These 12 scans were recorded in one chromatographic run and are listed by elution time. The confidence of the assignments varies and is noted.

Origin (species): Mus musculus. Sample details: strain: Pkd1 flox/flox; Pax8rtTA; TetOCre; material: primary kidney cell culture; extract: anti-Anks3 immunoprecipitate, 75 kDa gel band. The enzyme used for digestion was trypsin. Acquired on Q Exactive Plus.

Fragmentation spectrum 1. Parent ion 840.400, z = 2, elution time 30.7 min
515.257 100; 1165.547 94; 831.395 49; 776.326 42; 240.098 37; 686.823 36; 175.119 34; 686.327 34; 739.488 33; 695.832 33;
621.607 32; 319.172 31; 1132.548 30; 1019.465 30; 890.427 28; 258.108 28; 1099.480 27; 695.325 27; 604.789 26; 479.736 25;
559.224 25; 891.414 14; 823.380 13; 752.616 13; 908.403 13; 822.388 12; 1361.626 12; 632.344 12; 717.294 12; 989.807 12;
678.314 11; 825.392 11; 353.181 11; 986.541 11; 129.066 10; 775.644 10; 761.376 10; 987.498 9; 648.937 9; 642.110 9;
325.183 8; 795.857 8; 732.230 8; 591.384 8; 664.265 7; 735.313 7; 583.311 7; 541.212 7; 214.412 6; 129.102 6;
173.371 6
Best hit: GR[Methyl]TADGSLQSASSEGSR
Reliability: outside chance
Runners-up: GRTAD[Methyl]GSLQSASSEGSR - outside chance
The doubt is over which residue is modified.
Ions assigned (first sequence): 515.257 -> b5, 1165.547 -> y12, 831.395 -> precursor-H2O(2+), 175.119 -> y1, 319.172 -> y3, 908.403 -> y9, 1361.626 -> b14

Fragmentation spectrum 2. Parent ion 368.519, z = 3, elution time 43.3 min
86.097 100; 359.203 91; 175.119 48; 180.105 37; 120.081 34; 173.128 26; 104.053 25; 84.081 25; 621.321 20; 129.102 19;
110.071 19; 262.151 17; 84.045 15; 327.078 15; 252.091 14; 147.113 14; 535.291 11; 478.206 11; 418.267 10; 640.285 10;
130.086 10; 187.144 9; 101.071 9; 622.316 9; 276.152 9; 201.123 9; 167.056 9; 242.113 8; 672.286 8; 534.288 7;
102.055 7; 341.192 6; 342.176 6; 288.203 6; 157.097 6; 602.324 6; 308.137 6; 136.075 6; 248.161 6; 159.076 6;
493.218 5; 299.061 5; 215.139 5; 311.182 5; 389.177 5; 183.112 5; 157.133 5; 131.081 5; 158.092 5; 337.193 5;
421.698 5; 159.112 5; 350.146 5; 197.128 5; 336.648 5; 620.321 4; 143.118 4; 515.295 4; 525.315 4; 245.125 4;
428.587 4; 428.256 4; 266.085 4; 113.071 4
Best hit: VGVAHFGSC[Propionamide]R
Reliability: favoured
Runners-up: -
Ions assigned: 175.119 -> y1, 120.081 -> F immonium, 129.102 -> a2, 110.071 -> H immonium, 640.285 -> y5, 157.097 -> b2, 493.218 -> y4, 389.177 -> y6(2+), 158.092 -> y1-NH3

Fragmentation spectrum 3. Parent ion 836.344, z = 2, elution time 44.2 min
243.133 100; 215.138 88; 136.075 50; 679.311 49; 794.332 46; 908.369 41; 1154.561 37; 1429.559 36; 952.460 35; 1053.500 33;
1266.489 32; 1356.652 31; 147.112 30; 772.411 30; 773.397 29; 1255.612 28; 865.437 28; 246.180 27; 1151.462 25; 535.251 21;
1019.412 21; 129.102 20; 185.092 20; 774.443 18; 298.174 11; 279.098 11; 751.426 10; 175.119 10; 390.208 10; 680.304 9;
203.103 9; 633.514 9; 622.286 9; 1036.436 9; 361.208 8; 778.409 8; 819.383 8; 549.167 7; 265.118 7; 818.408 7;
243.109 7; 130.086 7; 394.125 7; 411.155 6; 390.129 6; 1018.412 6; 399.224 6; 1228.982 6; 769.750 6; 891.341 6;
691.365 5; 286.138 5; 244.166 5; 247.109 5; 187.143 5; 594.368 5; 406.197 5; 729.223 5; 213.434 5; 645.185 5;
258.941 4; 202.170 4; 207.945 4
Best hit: IEYDDQNDGSC[Propionamide]DVK
Reliability: probable
Runners-up: -
Species: Mus musculus
Order not shown by the fragments: I1-E2
Ions assigned: 243.133 -> b2, 215.138 -> a2, 136.075 -> Y immonium, 679.311 -> y6, 794.332 -> y7, 908.369 -> y8, 1429.559 -> y12, 1266.489 -> y11, 147.112 -> y1, 246.180 -> y2, 1151.462 -> y10, 535.251 -> y4, 1019.412 -> y9-NH3, 129.102 -> y1-H2O, 279.098 -> internal YD, 622.286 -> y5, 1036.436 -> y9, 361.208 -> y3, 243.109 -> internal QN, 130.086 -> y1-NH3, 394.125 -> internal YDD, 1018.412 -> y9-H2O, 891.341 -> y8-NH3, 406.197 -> b3

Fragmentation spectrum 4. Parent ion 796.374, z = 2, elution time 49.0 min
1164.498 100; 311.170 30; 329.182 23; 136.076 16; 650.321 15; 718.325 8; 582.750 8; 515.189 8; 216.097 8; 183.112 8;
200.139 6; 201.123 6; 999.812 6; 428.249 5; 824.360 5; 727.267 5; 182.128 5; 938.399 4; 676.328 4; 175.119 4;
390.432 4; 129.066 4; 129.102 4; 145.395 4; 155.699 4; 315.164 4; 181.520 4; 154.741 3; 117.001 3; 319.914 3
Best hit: LSQVPENC[Propionamide]PDYQK
Reliability: favoured
Runners-up: -
Ions assigned: 1164.498 -> y9, 311.170 -> b3-H2O, 329.182 -> b3, 136.076 -> Y immonium, 582.750 -> y9(2+), 515.189 -> internal PENC[Propionamide], 216.097 -> internal SQ, 183.112 -> b2-H2O, 201.123 -> b2, 428.249 -> b4, 824.360 -> y6, 727.267 -> internal PENC[Propionamide]PD, 938.399 -> y7, 129.102 -> y1-H2O, 315.164 -> internal SQV

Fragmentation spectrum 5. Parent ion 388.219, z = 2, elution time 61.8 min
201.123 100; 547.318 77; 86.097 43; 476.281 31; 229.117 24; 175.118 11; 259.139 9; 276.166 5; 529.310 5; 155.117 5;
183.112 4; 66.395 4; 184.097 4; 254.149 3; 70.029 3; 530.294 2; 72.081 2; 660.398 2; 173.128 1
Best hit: DLASLSR[Methyl]
Reliability: uncertain
Runners-up: -
Ions assigned: 201.123 -> a2, 547.318 -> y5, 86.097 -> L/I immonium, 476.281 -> y4, 229.117 -> b2, 259.139 -> y2-NH3, 276.166 -> y2, 529.310 -> y5-H2O, 530.294 -> y5-NH3, 660.398 -> y6

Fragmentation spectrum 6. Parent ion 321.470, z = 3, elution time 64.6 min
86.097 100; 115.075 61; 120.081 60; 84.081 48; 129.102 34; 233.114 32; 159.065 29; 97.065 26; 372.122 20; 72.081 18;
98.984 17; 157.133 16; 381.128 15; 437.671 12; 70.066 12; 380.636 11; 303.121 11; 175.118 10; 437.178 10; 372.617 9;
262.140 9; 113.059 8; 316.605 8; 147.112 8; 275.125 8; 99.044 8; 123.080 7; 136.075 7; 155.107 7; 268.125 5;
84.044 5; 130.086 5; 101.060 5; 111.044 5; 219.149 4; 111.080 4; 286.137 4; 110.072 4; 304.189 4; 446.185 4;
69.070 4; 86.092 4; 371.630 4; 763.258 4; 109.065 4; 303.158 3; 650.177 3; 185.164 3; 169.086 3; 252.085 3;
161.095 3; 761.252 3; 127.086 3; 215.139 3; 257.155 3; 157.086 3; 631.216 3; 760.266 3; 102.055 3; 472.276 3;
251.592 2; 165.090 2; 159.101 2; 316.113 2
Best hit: unassigned

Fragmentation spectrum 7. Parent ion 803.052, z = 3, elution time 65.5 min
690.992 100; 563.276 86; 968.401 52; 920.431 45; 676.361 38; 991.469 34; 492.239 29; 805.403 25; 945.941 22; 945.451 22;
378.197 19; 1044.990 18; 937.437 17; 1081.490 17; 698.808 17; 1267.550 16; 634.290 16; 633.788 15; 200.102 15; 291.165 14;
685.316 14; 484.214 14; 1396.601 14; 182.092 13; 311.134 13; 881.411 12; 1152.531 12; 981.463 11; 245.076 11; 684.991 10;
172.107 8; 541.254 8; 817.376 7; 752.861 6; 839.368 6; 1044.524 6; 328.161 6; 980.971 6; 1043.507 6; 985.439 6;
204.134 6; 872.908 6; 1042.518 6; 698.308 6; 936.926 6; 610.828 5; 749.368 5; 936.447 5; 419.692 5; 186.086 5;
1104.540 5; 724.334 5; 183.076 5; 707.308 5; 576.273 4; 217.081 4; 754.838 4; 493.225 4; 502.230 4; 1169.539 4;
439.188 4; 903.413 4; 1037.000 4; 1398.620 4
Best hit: LMEQMKHINEHSFNNFQMK isolated at M+1
Reliability: outside chance
Runners-up: -
Ions assigned: 563.276 -> b9(2+), 1081.490 -> y17(2+), 698.808 -> y11(2+) 13C, 484.214 -> b4-H2O, 881.411 -> b7-NH3, 1152.531 -> y9, 698.308 -> y11(2+), 754.838 -> y12(2+), 502.230 -> b4

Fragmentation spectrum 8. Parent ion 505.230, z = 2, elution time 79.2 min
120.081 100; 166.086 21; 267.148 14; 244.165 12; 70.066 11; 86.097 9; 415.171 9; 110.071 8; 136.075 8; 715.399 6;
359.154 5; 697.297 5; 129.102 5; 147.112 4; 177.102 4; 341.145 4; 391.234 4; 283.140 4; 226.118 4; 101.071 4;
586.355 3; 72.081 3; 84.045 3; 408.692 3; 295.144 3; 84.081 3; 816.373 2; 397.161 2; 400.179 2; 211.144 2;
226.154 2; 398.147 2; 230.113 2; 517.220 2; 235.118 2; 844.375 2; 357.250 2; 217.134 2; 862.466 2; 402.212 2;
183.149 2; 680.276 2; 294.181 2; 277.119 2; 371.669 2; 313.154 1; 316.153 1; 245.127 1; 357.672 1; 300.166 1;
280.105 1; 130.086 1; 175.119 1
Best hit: unassigned

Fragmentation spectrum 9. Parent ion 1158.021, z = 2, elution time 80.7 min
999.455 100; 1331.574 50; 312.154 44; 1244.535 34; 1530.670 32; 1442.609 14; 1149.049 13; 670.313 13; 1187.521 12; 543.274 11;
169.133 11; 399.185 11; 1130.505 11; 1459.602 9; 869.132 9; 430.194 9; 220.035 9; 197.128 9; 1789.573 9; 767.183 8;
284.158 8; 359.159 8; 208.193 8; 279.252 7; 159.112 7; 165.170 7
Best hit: SVPVDSAEAQSGGMPEETLEN[Ammonia-loss]GK
Reliability: uncertain
Runners-up: -
Ions assigned: 999.455 -> y9, 1331.574 -> y13, 312.154 -> internal PVD, 1244.535 -> y12, 1530.670 -> y15, 1442.609 -> y14-NH3, 1187.521 -> y11, 543.274 -> y5, 169.133 -> internal VP-CO, 399.185 -> internal PVDS, 1130.505 -> y10, 430.194 -> y4, 197.128 -> internal VP, 284.158 -> b3, 159.112 -> a2

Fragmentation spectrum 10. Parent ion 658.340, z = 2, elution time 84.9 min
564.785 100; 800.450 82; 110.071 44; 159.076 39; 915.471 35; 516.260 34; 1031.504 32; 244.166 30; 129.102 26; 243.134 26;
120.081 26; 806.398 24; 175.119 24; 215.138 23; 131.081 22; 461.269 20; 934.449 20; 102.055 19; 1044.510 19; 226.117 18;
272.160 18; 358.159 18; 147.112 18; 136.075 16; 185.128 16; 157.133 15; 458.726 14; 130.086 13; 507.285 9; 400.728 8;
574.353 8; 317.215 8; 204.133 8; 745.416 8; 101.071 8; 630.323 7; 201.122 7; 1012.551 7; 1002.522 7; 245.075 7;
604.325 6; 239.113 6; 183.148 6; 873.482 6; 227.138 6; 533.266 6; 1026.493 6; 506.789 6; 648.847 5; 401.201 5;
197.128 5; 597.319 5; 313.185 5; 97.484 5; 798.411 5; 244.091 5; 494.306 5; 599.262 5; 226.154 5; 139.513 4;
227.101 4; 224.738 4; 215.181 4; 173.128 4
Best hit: SALEDPELGSLGK
Reliability: secure
Runners-up: -
Species: Mus musculus
Specificity: one end was not made by the enzyme
Order not shown by the fragments: S1-A2, P6-E7, G9-S10
Ions assigned: 800.450 -> y8, 159.076 -> b2, 915.471 -> y9, 244.166 -> a3, 129.102 -> y1-H2O, 131.081 -> a2, 461.269 -> y5, 102.055 -> E immonium, 1044.510 -> y10, 272.160 -> b3, 358.159 -> internal LED, 147.112 -> y1, 130.086 -> y1-NH3, 400.728 -> y8(2+), 574.353 -> y6, 317.215 -> y3, 204.133 -> y2, 401.201 -> b4, 597.319 -> internal PELGSL

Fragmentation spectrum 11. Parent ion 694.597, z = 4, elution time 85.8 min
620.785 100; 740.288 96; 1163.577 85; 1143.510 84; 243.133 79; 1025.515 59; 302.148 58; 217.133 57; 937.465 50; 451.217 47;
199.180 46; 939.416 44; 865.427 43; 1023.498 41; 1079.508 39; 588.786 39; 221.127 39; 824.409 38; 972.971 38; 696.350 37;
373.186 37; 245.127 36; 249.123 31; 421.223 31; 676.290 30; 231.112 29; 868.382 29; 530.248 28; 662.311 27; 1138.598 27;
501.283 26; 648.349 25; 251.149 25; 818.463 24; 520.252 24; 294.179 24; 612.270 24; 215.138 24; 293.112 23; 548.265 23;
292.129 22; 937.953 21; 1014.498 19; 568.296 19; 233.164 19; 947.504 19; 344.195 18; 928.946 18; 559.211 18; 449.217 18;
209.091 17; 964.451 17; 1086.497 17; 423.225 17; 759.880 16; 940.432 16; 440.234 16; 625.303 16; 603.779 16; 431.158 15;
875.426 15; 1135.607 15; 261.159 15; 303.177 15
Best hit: EPLELFTAGSPNHSTQQLQQQHQR isolated at M+1
Reliability: probable
Runners-up: -
Species: Mus musculus
Order not shown by the fragments: E1-F6, G9-S10, P11-N12, H13-L18, Q23-R24
Ions assigned: 451.217 -> b4-H2O, 865.427 -> y14(2+), 1023.498 -> y18(2+), 824.409 -> y6, 972.971 -> y17(2+), 696.350 -> y5, 1014.498 -> y18-H2O(2+), 568.296 -> y4, 928.946 -> y16-NH3(2+), 209.091 -> b2-H2O, 964.451 -> y17-NH3(2+), 759.880 -> y12(2+), 440.234 -> y3, 625.303 -> y16(3+), 303.177 -> y2

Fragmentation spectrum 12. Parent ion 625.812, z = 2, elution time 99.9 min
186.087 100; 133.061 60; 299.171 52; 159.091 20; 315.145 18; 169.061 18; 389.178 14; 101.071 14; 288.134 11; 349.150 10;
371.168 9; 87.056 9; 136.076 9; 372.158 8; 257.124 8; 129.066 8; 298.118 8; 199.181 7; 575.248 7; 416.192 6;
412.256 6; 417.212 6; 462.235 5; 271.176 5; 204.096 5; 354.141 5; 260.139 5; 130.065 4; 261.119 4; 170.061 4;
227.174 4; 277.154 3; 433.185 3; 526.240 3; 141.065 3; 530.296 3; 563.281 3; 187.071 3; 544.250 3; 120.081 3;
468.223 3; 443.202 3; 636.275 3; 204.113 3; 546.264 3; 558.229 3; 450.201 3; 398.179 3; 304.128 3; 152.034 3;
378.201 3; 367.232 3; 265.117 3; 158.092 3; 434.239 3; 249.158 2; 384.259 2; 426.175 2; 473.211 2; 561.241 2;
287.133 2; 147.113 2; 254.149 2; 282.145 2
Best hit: GQIIYTWQGAN
Reliability: secure
Runners-up: -
Species: Mus musculus
Specificity: one end was not made by the enzyme
Order not shown by the fragments: G1-Q2, Y5-W7
Ions assigned: 186.087 -> b2, 133.061 -> y1, 299.171 -> b3, 159.091 -> W immonium, 315.145 -> internal WQ, 169.061 -> b2-NH3, 389.178 -> y4, 101.071 -> Q immonium, 288.134 -> internal TW, 371.168 -> y4-H2O, 87.056 -> N immonium, 136.076 -> Y immonium, 257.124 -> internal QGA, 129.066 -> internal GA, 199.181 -> internal II-CO, 416.192 -> internal TWQ, 412.256 -> b4, 271.176 -> a3, 204.096 -> y2, 260.139 -> internal TW-CO, 261.119 -> y3, 227.174 -> internal II, 277.154 -> internal IY, 187.071 -> y2-NH3, 443.202 -> internal WQGA, 558.229 -> y5-NH3, 398.179 -> internal TWQ-H2O, 378.201 -> internal IYT, 265.117 -> internal YT, 158.092 -> a2, 249.158 -> internal IY-CO, 384.259 -> a4, 473.211 -> internal TWQG, 282.145 -> b3-NH3